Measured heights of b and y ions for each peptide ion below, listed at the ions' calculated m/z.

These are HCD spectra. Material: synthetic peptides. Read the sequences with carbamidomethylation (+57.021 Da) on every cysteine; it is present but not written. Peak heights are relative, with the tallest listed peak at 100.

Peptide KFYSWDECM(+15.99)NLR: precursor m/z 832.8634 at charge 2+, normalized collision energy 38
175.1190 = 100 "y(1)",
276.1707 = 56 "b(2)",
1389.5562 = 48 "y(10)",
953.3815 = 44 "y(7)",
402.2459 = 36 "y(3)",
838.3546 = 32 "y(6)",
439.2340 = 28 "b(3)",
1139.4608 = 28 "y(8)",
288.2030 = 24 "y(2)",
709.3120 = 24 "y(5)",
1226.4929 = 24 "y(9)",
1536.6246 = 20 "y(11)",
526.2660 = 16 "b(4)"

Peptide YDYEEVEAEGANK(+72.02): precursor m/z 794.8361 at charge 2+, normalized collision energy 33
279.0975 = 100 "b(2)",
1018.4688 = 62 "y(9)",
1147.5114 = 48 "y(10)",
889.4261 = 38 "y(8)",
1310.5747 = 35 "y(11)",
790.3577 = 29 "y(7)",
442.1609 = 24 "b(3)",
1425.6016 = 17 "y(12)",
590.2780 = 15 "y(5)"

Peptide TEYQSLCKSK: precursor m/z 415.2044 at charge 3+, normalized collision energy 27
507.2579 = 100 "y(8)^2",
722.3865 = 57 "y(6)",
231.0975 = 34 "b(2)",
571.7792 = 30 "y(9)^2",
522.2704 = 28 "y(4)",
425.7262 = 13 "y(7)^2",
635.3545 = 11 "y(5)",
234.1448 = 9 "y(2)",
361.6969 = 8 "y(6)^2",
850.4451 = 8 "y(7)",
362.2398 = 6 "y(3)",
147.1128 = 5 "y(1)",
261.6389 = 2 "y(4)^2",
318.1809 = 2 "y(5)^2",
394.1609 = 2 "b(3)",
609.2515 = 2 "b(5)"

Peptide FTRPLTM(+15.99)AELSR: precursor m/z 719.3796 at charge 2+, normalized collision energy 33
405.2245 = 100 "b(3)",
632.3237 = 96 "b(11)^2",
175.1190 = 93 "y(1)",
1033.5347 = 57 "y(9)",
375.2350 = 56 "y(3)",
249.1234 = 39 "b(2)",
517.2710 = 36 "y(9)^2",
262.1510 = 26 "y(2)",
575.3148 = 22 "y(5)",
1063.5240 = 19 "b(9)",
532.2657 = 17 "b(9)^2",
823.3978 = 15 "y(7)",
722.3502 = 14 "y(6)",
1263.6401 = 12 "b(11)"

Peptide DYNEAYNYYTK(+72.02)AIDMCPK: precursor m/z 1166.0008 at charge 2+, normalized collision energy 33
244.1656 = 100 "y(2)",
279.0975 = 46 "b(2)",
522.1830 = 45 "b(4)",
147.1128 = 35 "y(1)",
393.1405 = 34 "b(3)",
593.2202 = 28 "b(5)",
1033.3898 = 16 "b(8)",
756.2835 = 12 "b(6)"

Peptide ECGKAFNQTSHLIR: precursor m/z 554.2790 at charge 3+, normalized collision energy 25
686.3782 = 100 "y(12)^2",
625.3780 = 58 "y(5)",
593.8200 = 51 "y(10)^2",
726.4257 = 40 "y(6)",
538.3460 = 33 "y(4)",
558.3015 = 24 "y(9)^2",
290.0805 = 21 "b(2)",
401.2871 = 21 "y(3)",
269.6766 = 14 "y(4)^2",
313.1927 = 14 "y(5)^2",
484.7672 = 14 "y(8)^2",
175.1190 = 13 "y(1)",
288.2030 = 13 "y(2)",
657.8675 = 11 "y(11)^2",
766.3936 = 11 "y(13)^2",
363.7165 = 10 "y(6)^2",
427.7458 = 7 "y(7)^2",
468.2056 = 6 "b(8)^2",
854.4843 = 6 "y(7)",
630.7750 = 5 "b(11)^2",
687.3170 = 4 "b(12)^2",
743.8590 = 4 "b(13)^2",
404.1763 = 3 "b(7)^2",
518.7295 = 3 "b(9)^2",
546.2341 = 3 "b(5)",
693.3025 = 3 "b(6)",
807.3454 = 3 "b(7)",
935.4040 = 3 "b(8)",
968.5272 = 2 "y(8)",
1115.5956 = 2 "y(9)",
1123.4836 = 2 "b(10)",
1186.6327 = 2 "y(10)",
347.1020 = 1 "b(3)",
475.1969 = 1 "b(4)"

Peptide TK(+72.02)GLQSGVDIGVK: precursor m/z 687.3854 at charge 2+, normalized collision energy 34
1072.5997 = 100 "y(11)",
359.1925 = 58 "b(3)",
302.1711 = 52 "b(2)",
774.4356 = 43 "y(8)",
416.2867 = 42 "y(4)",
303.2027 = 24 "y(3)",
147.1128 = 21 "y(1)",
902.4942 = 20 "y(9)",
531.3137 = 17 "y(5)",
1015.5782 = 13 "y(10)",
472.2766 = 8 "b(4)",
246.1812 = 5 "y(2)",
630.3821 = 5 "y(6)",
958.4840 = 4 "b(9)",
636.8615 = 4 "y(12)^2"